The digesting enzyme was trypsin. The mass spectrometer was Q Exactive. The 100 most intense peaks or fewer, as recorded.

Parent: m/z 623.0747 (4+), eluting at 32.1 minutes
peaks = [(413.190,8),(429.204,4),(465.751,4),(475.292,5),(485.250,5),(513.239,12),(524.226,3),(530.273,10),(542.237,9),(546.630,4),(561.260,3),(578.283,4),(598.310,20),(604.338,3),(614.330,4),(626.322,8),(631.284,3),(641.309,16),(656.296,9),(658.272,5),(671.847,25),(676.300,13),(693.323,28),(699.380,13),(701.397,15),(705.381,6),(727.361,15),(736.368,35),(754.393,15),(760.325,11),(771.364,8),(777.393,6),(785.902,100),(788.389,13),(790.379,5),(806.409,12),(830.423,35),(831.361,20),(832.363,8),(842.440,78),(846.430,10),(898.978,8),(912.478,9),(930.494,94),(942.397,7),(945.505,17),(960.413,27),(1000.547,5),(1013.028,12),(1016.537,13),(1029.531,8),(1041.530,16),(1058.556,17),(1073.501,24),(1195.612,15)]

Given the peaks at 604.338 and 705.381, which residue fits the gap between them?
Gap of 101.043 observed, consistent with residue mass 101.048 for threonine (T).

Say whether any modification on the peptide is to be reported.
No, none to report.

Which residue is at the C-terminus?
The residue is lysine (K).

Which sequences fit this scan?
1. YLTSNNLLVEFHQPQTEEAKK, confident

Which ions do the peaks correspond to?
465.751 is y8++, 475.292 is y4+, 542.237 is int. EFHQ, 598.310 is y10++, 604.338 is y5+, 656.296 is int. PQTEEA, 671.847 is y11++, 676.300 is b6-NH3+, 693.323 is b6+, 705.381 is y6+, 727.361 is y12-H2O++, 736.368 is y12++, 777.393 is y13-NH3++, 785.902 is y13++, 788.389 is b7-H2O+, 806.409 is b7+, 842.440 is y14++, 898.978 is y15++, 912.478 is y8-H2O+, 930.494 is y8+, 1000.547 is b9-H2O+, 1013.028 is y17++, 1041.530 is y9-NH3+, 1058.556 is y9+, 1195.612 is y10+

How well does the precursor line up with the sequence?
+4.0 ppm, based on a calculated m/z of 623.0722.

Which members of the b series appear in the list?
b6 and b7.